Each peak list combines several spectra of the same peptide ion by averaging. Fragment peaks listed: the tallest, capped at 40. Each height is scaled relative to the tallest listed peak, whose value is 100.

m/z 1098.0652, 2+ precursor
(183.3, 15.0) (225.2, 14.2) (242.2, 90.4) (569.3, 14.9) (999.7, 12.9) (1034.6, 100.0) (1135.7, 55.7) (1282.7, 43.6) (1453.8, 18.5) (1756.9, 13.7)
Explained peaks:
225.2  b2-NH3
242.2  b2
1034.6  y9
1135.7  y10
1282.7  y11
Likeliest peptide: IQVVSESGLFTPDDVAYVQK (confidence 0.60)

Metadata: Species: Zea mays. For these spectra the fragmentation method was HCD. Expect fragment mass errors of up to 0.5 m/z.